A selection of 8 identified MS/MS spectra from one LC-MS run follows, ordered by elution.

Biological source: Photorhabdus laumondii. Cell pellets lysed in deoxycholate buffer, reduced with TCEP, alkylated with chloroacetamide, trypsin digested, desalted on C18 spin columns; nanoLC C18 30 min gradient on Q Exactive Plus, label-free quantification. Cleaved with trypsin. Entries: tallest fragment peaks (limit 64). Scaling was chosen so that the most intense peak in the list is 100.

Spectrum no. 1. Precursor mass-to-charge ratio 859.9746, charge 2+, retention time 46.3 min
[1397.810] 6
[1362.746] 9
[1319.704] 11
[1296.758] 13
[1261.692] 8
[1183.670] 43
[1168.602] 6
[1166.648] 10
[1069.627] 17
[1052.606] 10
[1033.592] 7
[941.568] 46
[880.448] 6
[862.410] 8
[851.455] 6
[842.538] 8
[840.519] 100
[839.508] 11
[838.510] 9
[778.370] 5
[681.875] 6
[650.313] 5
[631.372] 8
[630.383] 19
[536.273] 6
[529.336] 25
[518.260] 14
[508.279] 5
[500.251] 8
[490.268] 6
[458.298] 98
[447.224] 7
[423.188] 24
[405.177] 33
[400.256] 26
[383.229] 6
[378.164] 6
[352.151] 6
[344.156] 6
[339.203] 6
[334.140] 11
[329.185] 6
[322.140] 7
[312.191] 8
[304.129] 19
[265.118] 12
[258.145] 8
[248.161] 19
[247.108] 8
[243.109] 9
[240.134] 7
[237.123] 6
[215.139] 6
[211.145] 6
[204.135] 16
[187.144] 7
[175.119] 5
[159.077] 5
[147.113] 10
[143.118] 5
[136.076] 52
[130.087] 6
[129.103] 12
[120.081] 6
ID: ASYTLNQTPLTAPLTK - 0.99
Source protein: serine-type D-Ala-D-Ala carboxypeptidase (GPY51_00530, A0A6L9JI25)
Measured neutral mass: 1717.935 Da
Order taken from the database: A1-S2, P9-L10, P13-L14
Peaks accounted for: 147.113: y1 +K, 248.161: y2 +T, 458.298: y4 +PL, 529.336: y5 +A, 630.383: y6 +T, 840.519: y8 +PL, 941.568: y9 +T, 1069.627: y10 +Q, 1183.670: y11 +N, 1296.758: y12 +L, 1397.810: y13 +T, 159.077: b2 +AS, 322.140: b3 +Y, 423.188: b4 +T, 536.273: b5 +L, 650.313: b6 +N, 778.370: b7 +Q, 129.103: y1-H2O, 130.087: y1-NH3, 1052.606: y10-NH3, 1166.648: y11-NH3, 304.129: b3-H2O, 405.177: b4-H2O, 518.260: b5-H2O, 508.279: a5, 851.455: parent-NH3 2+, 187.144: internal TL-CO, 211.145: internal PL, 215.139: internal TL, 237.123: internal YT-CO, 243.109: internal NQ, 247.108: internal YT-H2O, 265.118: internal YT, 312.191: internal TPL, 329.185: internal TLN, 334.140: internal SYT-H2O, 344.156: internal NQT, 352.151: internal SYT, 383.229: internal PLTA, 136.076: imm. Y

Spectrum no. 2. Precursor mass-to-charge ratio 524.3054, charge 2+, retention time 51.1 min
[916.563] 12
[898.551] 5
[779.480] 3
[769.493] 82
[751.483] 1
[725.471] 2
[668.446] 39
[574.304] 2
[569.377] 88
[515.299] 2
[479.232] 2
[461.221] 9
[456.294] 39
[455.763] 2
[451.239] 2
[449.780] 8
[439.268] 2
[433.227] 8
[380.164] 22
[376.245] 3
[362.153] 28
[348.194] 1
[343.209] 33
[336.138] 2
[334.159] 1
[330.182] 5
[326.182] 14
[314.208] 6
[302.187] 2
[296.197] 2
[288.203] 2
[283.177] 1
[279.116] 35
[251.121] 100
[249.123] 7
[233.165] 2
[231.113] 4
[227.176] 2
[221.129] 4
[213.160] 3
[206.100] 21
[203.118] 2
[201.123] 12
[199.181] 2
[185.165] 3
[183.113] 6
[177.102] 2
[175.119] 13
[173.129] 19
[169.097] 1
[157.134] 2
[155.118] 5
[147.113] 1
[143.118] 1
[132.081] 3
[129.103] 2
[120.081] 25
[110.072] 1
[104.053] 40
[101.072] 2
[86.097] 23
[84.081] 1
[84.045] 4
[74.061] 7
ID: MFTVIIPAR - 0.99
Source protein: 3-deoxy-manno-octulosonate cytidylyltransferase (kdsB, Q7N6C2)
Measured neutral mass: 1046.596 Da
Order taken from the database: P7-A8
Peaks accounted for: 175.119: y1 +R, 343.209: y3 +PA, 456.294: y4 +I, 569.377: y5 +I, 668.446: y6 +V, 769.493: y7 +T, 916.563: y8 +F, 279.116: b2 +MF, 380.164: b3 +T, 479.232: b4 +V, 326.182: y3-NH3, 439.268: y4-NH3, 751.483: y7-H2O, 376.245: y7-H2O 2+, 898.551: y8-H2O, 449.780: y8-H2O 2+, 362.153: b3-H2O, 461.221: b4-H2O, 574.304: b5-H2O, 251.121: a2, 451.239: a4, 515.299: parent-H2O 2+, 169.097: internal PA, 173.129: internal TV-CO, 183.113: internal TV-H2O, 185.165: internal VI-CO, 199.181: internal II-CO, 201.123: internal TV, 213.160: internal VI, 221.129: internal FT-CO, 227.176: internal II, 231.113: internal FT-H2O, 249.123: internal FT, 296.197: internal TVI-H2O, 314.208: internal TVI, 330.182: internal FTV-H2O, 348.194: internal FTV, 74.061: imm. T, 86.097: imm. L/I, 104.053: imm. M, 120.081: imm. F

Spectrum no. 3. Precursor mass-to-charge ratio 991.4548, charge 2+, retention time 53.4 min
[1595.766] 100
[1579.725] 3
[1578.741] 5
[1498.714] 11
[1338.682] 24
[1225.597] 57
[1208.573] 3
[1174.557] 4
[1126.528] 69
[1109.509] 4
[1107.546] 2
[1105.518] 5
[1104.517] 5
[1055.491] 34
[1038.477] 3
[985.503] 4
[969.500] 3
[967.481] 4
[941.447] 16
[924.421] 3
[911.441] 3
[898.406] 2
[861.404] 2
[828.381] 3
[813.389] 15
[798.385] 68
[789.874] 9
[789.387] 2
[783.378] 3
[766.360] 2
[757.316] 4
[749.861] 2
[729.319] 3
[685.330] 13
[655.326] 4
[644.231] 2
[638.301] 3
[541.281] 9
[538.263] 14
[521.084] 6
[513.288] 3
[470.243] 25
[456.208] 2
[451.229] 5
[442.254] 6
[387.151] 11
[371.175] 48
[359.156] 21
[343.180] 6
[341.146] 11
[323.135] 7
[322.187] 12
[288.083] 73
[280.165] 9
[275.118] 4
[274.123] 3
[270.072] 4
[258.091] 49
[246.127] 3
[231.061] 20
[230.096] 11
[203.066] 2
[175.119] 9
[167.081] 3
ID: DDGVPC[Carbamidomethyl]IVANQQFSEFR - 0.99
Source protein: Arginine N-succinyltransferase (astA, Q7N2G8)
Measured neutral mass: 1980.895 Da
Order taken from the database: none
Peaks accounted for: 175.119: y1 +R, 322.187: y2 +F, 451.229: y3 +E, 538.263: y4 +S, 685.330: y5 +F, 813.389: y6 +Q, 941.447: y7 +Q, 1055.491: y8 +N, 1126.528: y9 +A, 1225.597: y10 +V, 1338.682: y11 +I, 1498.714: y12 +C[Carbamidomethyl], 749.861: y12 2+, 1595.766: y13 +P, 798.385: y13 2+, 231.061: b2 +DD, 288.083: b3 +G, 387.151: b4 +V, 644.231: b6 +PC[Carbamidomethyl], 757.316: b7 +I, 924.421: y7-NH3, 1109.509: y9-NH3, 1208.573: y10-NH3, 1578.741: y13-NH3, 789.387: y13-H2O 2+, 789.874: y13-NH3 2+, 270.072: b3-H2O, 203.066: a2, 359.156: a4, 729.319: a7, 230.096: internal PC[Carbamidomethyl]-CO, 246.127: internal C[Carbamidomethyl]I-CO, 258.091: internal PC[Carbamidomethyl], 274.123: internal C[Carbamidomethyl]I, 371.175: internal PC[Carbamidomethyl]I, 470.243: internal VPC[Carbamidomethyl]I, 541.281: internal PC[Carbamidomethyl]IVA, 655.326: internal PC[Carbamidomethyl]IVAN, 1579.725: y13-NH3 13C

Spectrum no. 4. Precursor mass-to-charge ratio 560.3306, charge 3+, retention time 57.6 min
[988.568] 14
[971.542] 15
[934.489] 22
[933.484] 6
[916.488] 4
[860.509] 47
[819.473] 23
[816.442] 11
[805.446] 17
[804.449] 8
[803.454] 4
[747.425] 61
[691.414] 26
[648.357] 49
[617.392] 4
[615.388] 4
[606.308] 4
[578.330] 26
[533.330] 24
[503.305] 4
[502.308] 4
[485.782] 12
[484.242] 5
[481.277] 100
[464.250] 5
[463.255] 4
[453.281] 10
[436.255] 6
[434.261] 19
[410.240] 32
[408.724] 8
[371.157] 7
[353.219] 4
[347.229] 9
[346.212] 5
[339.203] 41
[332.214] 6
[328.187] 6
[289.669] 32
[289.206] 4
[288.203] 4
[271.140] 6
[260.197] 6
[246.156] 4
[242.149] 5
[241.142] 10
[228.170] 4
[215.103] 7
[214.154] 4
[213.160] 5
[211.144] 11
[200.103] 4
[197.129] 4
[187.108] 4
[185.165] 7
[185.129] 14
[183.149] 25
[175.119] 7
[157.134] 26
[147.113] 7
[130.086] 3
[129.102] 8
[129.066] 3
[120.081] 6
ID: PIQAAPIQIVDVSSLK - 0.90
Measured neutral mass: 1677.970 Da
Order taken from the database: P1-I2
Peaks accounted for: 147.113: y1 +K, 260.197: y2 +L, 347.229: y3 +S, 434.261: y4 +S, 533.330: y5 +V, 648.357: y6 +D, 747.425: y7 +V, 860.509: y8 +I, 988.568: y9 +Q, 211.144: b2 +PI, 339.203: b3 +Q, 410.240: b4 +A, 481.277: b5 +A, 578.330: b6 +P, 691.414: b7 +I, 819.473: b8 +Q, 129.102: y1-H2O, 130.086: y1-NH3, 971.542: y9-NH3, 485.782: y9-H2O 2+, 464.250: b5-NH3, 183.149: a2, 453.281: a5, 185.165: internal IV-CO, 187.108: internal VS, 200.103: internal QA, 213.160: internal IV, 214.154: internal IQ-CO, 215.103: internal VD, 242.149: internal IQ, 271.140: internal QAA, 328.187: internal IVD, 353.219: internal AAPI

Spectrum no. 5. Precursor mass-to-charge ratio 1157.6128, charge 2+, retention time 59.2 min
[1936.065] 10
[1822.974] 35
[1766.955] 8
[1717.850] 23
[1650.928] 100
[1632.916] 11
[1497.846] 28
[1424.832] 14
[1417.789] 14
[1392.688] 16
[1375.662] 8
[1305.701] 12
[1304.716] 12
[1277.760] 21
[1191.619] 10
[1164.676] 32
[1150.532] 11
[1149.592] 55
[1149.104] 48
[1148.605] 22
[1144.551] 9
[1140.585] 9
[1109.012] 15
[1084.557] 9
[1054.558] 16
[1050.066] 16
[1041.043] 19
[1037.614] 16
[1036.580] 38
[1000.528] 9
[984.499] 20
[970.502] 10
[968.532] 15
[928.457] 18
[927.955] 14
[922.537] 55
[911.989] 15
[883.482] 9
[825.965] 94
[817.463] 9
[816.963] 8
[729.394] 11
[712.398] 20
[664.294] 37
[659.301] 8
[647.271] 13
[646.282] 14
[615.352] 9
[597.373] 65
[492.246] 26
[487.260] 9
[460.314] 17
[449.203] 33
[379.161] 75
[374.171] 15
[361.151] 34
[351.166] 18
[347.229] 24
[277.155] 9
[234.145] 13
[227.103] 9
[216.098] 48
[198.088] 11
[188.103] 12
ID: NTYLGDPEFIKNPIDHLLSK - 0.99
Source protein: Glutathione hydrolase proenzyme (ggt, A0A6L9JMZ4)
Measured neutral mass: 2313.211 Da
Order taken from the database: N1-T2, P7-E8, P13-I14
Peaks accounted for: 234.145: y2 +SK, 347.229: y3 +L, 460.314: y4 +L, 597.373: y5 +H, 712.398: y6 +D, 922.537: y8 +PI, 1036.580: y9 +N, 1164.676: y10 +K, 1277.760: y11 +I, 1424.832: y12 +F, 1650.928: y14 +PE, 825.965: y14 2+, 883.482: y15 2+ +D, 1822.974: y16 +G, 911.989: y16 2+, 1936.065: y17 +L, 968.532: y17 2+, 1050.066: y18 2+ +Y, 216.098: b2 +NT, 379.161: b3 +Y, 492.246: b4 +L, 664.294: b6 +GD, 1392.688: b12, 1717.850: b15 +PID, 927.955: b16 2+ +H, 984.499: b17 2+ +L, 1041.043: b18 2+ +L, 1084.557: b19 2+ +S, 1632.916: y14-H2O, 816.963: y14-H2O 2+, 198.088: b2-H2O, 361.151: b3-H2O, 646.282: b6-H2O, 647.271: b6-NH3, 1375.662: b12-NH3, 188.103: a2, 351.166: a3, 1148.605: parent-H2O 2+, 1149.104: parent-NH3 2+, 227.103: internal PE, 277.155: internal YL, 374.171: internal PEF, 449.203: internal YLGD, 487.260: internal PEFI, 615.352: internal PEFIK, 729.394: internal PEFIKN, 817.463: y14-H2O 2+ 13C, 928.457: b16 2+ 13C, 1149.592: parent-NH3 2+ 13C

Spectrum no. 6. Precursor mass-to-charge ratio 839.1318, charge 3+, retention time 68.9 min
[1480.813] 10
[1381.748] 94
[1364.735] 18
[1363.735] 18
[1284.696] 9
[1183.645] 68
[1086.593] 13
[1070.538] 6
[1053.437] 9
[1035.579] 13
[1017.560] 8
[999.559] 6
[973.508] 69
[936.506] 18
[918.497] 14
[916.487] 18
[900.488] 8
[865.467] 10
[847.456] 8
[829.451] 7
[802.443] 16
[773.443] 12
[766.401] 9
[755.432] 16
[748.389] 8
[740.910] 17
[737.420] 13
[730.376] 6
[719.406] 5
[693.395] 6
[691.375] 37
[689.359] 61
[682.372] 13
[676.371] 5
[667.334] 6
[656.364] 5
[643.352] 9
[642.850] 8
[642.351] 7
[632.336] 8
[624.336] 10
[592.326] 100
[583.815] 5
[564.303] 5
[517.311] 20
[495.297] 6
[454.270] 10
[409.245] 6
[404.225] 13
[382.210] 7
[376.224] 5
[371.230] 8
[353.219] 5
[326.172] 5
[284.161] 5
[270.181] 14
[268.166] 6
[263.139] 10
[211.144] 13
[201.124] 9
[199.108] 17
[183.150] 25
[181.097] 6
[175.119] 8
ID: AVVTTSTLYVVPTPIGNLGDITQR - 0.99
Source protein: Ribosomal RNA small subunit methyltransferase I (rsmI, A0A6L9JMC6)
Measured neutral mass: 2514.374 Da
Order taken from the database: A1-V3, T5-L8, T22-Q23
Peaks accounted for: 175.119: y1 +R, 404.225: y3 +TQ, 517.311: y4 +I, 632.336: y5 +D, 689.359: y6 +G, 802.443: y7 +L, 916.487: y8 +N, 973.508: y9 +G, 1086.593: y10 +I, 1183.645: y11 +P, 592.326: y11 2+, 1284.696: y12 +T, 642.850: y12 2+, 1381.748: y13 +P, 691.375: y13 2+, 1480.813: y14 +V, 740.910: y14 2+, 270.181: b3 +AVV, 371.230: b4 +T, 773.443: b8, 936.506: b9 +Y, 1035.579: b10 +V, 583.815: y11-NH3 2+, 1363.735: y13-H2O, 682.372: y13-H2O 2+, 353.219: b4-H2O, 454.270: b5-H2O, 642.351: b7-H2O, 755.432: b8-H2O, 918.497: b9-H2O, 1017.560: b10-H2O, 181.097: internal PT-H2O, 183.150: internal PI-CO, 199.108: internal PT, 201.124: internal VT, 211.144: internal PI, 263.139: internal YV, 268.166: internal PIG, 376.224: internal LYV, 382.210: internal PIGN, 409.245: internal PTPI, 495.297: internal PIGNL, 643.352: y12 2+ 13C, 1364.735: y13-H2O 13C

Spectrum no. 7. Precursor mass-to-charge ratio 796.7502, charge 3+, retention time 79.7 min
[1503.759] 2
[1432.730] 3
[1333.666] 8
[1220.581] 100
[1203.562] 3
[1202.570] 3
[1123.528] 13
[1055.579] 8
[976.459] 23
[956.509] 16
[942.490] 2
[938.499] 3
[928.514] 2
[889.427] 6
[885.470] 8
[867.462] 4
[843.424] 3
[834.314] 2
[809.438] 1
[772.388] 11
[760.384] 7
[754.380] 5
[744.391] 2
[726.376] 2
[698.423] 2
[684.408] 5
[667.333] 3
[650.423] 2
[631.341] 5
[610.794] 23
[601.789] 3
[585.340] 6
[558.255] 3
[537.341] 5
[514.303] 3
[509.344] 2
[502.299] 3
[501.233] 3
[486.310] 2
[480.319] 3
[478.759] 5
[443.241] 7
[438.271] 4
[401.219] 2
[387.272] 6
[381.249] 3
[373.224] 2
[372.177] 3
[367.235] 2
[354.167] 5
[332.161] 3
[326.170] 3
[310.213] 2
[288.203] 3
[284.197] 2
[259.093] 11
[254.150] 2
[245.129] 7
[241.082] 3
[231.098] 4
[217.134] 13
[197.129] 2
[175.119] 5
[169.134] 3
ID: EEIFGPVLAVIPFSEEEDVIR - 0.99
Source protein: Aldehyde dehydrogenase family protein (GPY51_05675, A0A6L9JKY3)
Measured neutral mass: 2387.229 Da
Order taken from the database: F4-V7
Peaks accounted for: 175.119: y1 +R, 288.203: y2 +I, 387.272: y3 +V, 502.299: y4 +D, 631.341: y5 +E, 760.384: y6 +E, 889.427: y7 +E, 976.459: y8 +S, 1123.528: y9 +F, 1220.581: y10 +P, 610.794: y10 2+, 1333.666: y11 +I, 667.333: y11 2+, 1432.730: y12 +V, 1503.759: y13 +A, 259.093: b2 +EE, 372.177: b3 +I, 772.388: b7, 885.470: b8 +L, 956.509: b9 +A, 1055.579: b10 +V, 1202.570: y10-H2O, 1203.562: y10-NH3, 601.789: y10-H2O 2+, 241.082: b2-H2O, 354.167: b3-H2O, 501.233: b4-H2O, 558.255: b5-H2O, 754.380: b7-H2O, 867.462: b8-H2O, 938.499: b9-H2O, 231.098: a2, 744.391: a7, 928.514: a9, 169.134: internal PV-CO, 197.129: internal PV, 217.134: internal PF-CO, 245.129: internal PF, 254.150: internal GPV, 284.197: internal VLA, 310.213: internal PVL, 332.161: internal PFS, 367.235: internal GPVL, 381.249: internal PVLA, 401.219: internal FGPV, 480.319: internal PVLAV

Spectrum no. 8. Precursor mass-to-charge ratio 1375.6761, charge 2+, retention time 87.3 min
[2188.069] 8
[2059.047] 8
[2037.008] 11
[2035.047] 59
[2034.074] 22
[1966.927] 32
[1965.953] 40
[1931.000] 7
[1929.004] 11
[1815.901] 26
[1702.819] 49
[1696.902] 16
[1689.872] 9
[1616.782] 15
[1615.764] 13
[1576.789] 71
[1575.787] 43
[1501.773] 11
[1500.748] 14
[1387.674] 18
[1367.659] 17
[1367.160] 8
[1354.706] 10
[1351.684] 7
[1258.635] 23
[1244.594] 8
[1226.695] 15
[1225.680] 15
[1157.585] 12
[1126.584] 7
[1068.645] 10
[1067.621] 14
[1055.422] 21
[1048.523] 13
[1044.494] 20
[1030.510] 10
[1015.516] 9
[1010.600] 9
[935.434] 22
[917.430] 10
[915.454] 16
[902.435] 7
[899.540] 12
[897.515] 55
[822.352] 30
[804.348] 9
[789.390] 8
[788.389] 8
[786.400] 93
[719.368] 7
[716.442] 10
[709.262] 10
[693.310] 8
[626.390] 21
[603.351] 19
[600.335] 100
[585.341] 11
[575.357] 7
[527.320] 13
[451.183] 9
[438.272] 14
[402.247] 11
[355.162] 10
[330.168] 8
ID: ITDYAEELLSDLETLEEWPEQVK - 0.99
Source protein: Leucine--tRNA ligase (leuS, Q7N755)
Measured neutral mass: 2749.338 Da
Order taken from the database: I1-D3, Y4-E6, E17-W18, P19-K23
Peaks accounted for: 600.335: y5, 915.454: y7 +EW, 1044.494: y8 +E, 1157.585: y9 +L, 1258.635: y10 +T, 1387.674: y11 +E, 1500.748: y12 +L, 1615.764: y13 +D, 1702.819: y14 +S, 1815.901: y15 +L, 1929.004: y16 +L, 330.168: b3 +ITD, 693.310: b6 +YAE, 822.352: b7 +E, 935.434: b8 +L, 1048.523: b9 +L, 804.348: b7-H2O, 917.430: b8-H2O, 1030.510: b9-H2O, 1367.160: parent-NH3 2+, 355.162: internal PEQ, 451.183: internal TDYA, 1367.659: parent-NH3 2+ 13C, 1501.773: y12 13C, 1616.782: y13 13C